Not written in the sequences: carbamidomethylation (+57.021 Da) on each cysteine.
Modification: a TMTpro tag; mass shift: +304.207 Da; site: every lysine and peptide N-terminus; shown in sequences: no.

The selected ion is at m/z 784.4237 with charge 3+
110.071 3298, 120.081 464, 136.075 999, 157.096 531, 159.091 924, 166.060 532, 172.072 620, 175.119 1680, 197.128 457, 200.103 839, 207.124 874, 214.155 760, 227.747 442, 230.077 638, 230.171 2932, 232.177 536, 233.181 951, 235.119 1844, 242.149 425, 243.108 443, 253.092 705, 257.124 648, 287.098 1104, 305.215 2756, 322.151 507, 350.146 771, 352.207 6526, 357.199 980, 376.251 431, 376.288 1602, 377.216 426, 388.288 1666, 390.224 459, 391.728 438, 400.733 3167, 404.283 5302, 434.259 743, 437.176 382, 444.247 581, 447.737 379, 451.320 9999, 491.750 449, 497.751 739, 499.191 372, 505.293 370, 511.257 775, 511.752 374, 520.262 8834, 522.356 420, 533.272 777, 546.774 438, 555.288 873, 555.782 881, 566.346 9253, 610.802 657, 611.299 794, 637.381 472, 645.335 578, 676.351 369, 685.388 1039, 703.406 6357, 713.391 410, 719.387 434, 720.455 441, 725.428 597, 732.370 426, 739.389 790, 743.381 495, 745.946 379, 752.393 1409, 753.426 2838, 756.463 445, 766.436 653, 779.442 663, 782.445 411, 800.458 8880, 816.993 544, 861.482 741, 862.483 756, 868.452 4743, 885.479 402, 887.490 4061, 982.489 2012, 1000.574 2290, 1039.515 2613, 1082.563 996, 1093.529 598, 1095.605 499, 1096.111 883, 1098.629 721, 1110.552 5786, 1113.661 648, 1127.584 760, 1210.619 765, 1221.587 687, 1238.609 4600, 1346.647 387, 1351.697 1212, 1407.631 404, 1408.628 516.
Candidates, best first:
#1 VYWDNGAQIISPHDK (99%)
Theoretical neutral mass: 2350.2567 Da
Precursor mass error: -3.1 ppm
Cleavages seen: 13 of 14
Stretches of unproven order: Y2-W3
Ion assignments:
110.071: H immonium
136.075: Y immonium
159.091: W immonium
172.072: internal NG
200.103: internal AQ
207.124: internal PH-CO
214.155: internal QI-CO
230.077: internal DN
235.119: internal PH
242.149: internal QI
243.108: internal NGA
253.092: internal HD
257.124: internal GAQ
287.098: internal DNG
305.215: cleaved tag
322.151: internal SPH
350.146: internal PHD
352.207: y3^2
376.288: a1
391.728: y4-H2O^2
400.733: y4^2
404.283: b1
437.176: internal SPHD
444.247: y5^2
451.320: y1
566.346: y2
685.388: y10^2
703.406: y3
725.428: a3
753.426: b3
782.445: y4-H2O
800.458: y4
868.452: b4
887.490: y5
982.489: b5
1000.574: y6
1039.515: b6
1082.563: a7
1093.529: b7-NH3
1110.552: b7
1113.661: y7
1210.619: a8
1221.587: b8-NH3
1238.609: b8
1351.697: b9

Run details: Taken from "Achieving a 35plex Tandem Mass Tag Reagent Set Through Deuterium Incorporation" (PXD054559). The sample under study is from Homo sapiens. Experimental condition: material: cells. Enzyme: trypsin. Ion dissociation was performed by HCD.